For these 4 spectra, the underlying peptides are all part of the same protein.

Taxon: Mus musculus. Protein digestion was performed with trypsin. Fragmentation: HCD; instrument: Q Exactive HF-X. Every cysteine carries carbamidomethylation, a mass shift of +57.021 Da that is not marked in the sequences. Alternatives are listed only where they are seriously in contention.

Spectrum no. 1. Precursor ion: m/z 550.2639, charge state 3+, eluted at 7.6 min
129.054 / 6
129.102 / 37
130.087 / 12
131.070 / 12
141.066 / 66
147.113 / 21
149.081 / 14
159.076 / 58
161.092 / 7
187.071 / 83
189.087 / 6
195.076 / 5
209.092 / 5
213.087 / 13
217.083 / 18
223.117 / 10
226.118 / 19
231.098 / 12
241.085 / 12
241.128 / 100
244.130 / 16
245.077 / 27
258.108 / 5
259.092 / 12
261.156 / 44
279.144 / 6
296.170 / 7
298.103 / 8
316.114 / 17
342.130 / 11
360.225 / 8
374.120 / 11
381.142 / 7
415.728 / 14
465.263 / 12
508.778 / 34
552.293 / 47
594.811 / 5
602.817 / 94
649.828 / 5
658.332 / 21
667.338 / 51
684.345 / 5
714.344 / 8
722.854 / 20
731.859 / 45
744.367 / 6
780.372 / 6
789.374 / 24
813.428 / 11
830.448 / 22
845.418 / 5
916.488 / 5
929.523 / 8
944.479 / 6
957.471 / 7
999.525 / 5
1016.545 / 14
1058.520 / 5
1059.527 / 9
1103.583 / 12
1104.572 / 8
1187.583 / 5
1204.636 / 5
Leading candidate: ADEETSSVGREQVNK - secure, 99%
Fragment matches:
ion	m/z
y1-18	129.102
y1-17	130.087
y1	147.113
a2	159.076
internal TS-28	161.092
b2	187.071
internal TS	189.087
internal ET-18	213.087
internal DE-28	217.083
internal ET	231.098
y2-17	244.130
internal DE	245.077
internal EQ	258.108
internal EE	259.092
y2	261.156
b3-18	298.103
b3	316.114
y3	360.225
internal DEE	374.120
y7(2+)	415.728
y8(2+)	465.263
y9(2+)	508.778
y10(2+)	552.293
y11(2+)	602.817
y12-18(2+)	658.332
y12(2+)	667.338
y13-18(2+)	722.854
y13(2+)	731.859
y14-18(2+)	780.372
y14(2+)	789.374
y7-17	813.428
y7	830.448
y8	929.523
y9-17	999.525
y9	1016.545
y10	1103.583
y11	1204.636

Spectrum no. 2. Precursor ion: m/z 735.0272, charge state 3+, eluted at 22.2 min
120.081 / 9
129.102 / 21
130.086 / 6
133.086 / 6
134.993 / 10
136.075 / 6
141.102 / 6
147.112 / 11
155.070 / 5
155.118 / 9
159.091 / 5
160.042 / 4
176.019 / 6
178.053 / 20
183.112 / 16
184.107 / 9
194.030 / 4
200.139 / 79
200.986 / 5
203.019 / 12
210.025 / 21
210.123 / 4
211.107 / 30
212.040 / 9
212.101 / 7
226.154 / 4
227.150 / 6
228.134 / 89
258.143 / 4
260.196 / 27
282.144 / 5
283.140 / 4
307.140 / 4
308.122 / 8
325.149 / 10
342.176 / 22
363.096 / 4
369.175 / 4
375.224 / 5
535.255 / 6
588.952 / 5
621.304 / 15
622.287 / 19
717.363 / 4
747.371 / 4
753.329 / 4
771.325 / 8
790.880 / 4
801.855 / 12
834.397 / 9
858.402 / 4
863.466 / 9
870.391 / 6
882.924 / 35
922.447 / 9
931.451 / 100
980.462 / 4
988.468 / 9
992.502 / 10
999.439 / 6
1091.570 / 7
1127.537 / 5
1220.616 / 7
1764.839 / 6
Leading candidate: NLNPPSSSWEVEKLSCDLK - secure, 99%
Fragment matches:
ion	m/z
y1-18	129.102
y1-17	130.086
y1	147.112
Imm-W	159.091
internal NP-28	184.107
a2	200.139
b2-18	210.123
b2-17	211.107
internal NP	212.101
b2	228.134
internal EK	258.143
y2	260.196
internal PPS	282.144
b3-17	325.149
b3	342.176
internal SCD	363.096
internal PPSS	369.175
y3	375.224
y4	535.255
y16(3+)	621.304
y5	622.287
y6-18	717.363
y12(2+)	747.371
y13(2+)	790.880
y14(2+)	834.397
y7	863.466
y15(2+)	882.924
y16-18(2+)	922.447
y16(2+)	931.451
y17(2+)	988.468
y8	992.502
y9	1091.570
y10	1220.616
y15	1764.839

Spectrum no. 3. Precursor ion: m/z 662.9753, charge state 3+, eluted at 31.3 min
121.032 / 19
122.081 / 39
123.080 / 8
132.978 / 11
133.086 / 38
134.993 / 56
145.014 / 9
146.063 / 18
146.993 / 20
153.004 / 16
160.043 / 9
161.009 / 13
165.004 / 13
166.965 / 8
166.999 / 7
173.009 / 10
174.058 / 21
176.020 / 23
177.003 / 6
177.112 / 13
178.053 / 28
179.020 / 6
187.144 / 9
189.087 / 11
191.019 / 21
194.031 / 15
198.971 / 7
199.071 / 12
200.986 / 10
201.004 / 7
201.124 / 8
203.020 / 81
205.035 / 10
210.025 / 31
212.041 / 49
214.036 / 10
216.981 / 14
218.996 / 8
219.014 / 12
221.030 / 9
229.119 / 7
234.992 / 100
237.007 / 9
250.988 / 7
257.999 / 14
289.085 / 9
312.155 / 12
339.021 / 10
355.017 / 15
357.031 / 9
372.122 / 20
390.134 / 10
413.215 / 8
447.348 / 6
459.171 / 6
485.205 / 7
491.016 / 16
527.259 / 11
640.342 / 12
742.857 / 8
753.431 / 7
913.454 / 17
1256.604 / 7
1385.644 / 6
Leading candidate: (+42.01)-MDTLVEDDICILNHEK - secure, 99%
Fragment matches:
ion	m/z
a1	146.063
b1	174.058
b2	289.085
b3-18	372.122
b3	390.134
y3	413.215
b4-18	485.205
y4	527.259
y5	640.342
y12(2+)	742.857
y6	753.431
y7	913.454
y10	1256.604
y11	1385.644

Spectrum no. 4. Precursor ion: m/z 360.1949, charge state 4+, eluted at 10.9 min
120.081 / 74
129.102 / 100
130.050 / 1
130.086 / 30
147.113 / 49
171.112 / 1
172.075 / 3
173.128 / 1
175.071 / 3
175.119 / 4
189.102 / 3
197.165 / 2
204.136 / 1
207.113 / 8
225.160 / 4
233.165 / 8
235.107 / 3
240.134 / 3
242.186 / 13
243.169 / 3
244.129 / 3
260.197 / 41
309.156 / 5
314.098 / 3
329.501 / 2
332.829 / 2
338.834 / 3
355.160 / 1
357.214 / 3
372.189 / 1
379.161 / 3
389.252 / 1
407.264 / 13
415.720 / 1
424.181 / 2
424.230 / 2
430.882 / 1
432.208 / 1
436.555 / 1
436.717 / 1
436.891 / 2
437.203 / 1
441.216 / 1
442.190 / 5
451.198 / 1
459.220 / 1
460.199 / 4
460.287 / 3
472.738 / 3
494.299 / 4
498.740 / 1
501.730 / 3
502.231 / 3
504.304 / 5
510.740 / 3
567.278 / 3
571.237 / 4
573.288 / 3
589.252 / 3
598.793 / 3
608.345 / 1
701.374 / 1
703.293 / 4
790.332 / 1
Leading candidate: LKDSEKENSFLK - secure, 99%
Fragment matches:
ion	m/z
Imm-F	120.081
y1-18	129.102
y1-17	130.086
y1	147.113
y3(2+)	204.136
internal SF-28	207.113
b2-17	225.160
internal SF	235.107
b2	242.186
y2-17	243.169
internal KD	244.129
y2	260.197
b3	357.214
internal KEN	372.189
y3-18	389.252
y3	407.264
b7(2+)	415.720
internal KENS	459.220
b8(2+)	472.738
y4	494.299
b5	573.288
y10(2+)	598.793
y5	608.345

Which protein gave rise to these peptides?
5-azacytidine-induced protein 2 (Azi2, Q9QYP6).

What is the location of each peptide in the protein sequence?
MDTLVEDDICILNHEK (1-16), LKDSEKENSFLK (52-63), ADEETSSVGREQVNK (78-92), NLNPPSSSWEVEKLSCDLK (151-169).

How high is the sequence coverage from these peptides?
Together they cover 62 out of 405 residues (15%).